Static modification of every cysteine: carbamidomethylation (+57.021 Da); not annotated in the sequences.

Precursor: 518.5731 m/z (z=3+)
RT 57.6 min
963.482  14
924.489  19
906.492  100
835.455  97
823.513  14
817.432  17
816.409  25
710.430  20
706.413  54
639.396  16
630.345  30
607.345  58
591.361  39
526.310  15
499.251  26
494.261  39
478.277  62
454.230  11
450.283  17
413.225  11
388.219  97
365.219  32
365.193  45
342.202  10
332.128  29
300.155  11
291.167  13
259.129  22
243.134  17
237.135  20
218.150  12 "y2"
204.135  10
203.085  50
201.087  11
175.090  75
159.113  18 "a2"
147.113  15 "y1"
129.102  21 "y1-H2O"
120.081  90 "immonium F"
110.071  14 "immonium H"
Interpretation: SVGHMFEEAFNSAK
Match confidence: 60%
Not ruled out: none
Observed mass: 1552.697 Da
Probably co-isolated: VHQIIFGELEPSGK, 3+, precursor 518.62. Ions: y2 204.14, b2 237.14, y3 291.17, b3 365.19, y4 388.22, b4 478.28, b5 591.36, y6 630.35, y8 816.41, b8 924.49, y9 963.48

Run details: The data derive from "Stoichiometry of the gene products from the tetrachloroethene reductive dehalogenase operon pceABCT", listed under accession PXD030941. Protease used: trypsin. Instrument for these spectra: Orbitrap Exploris 480.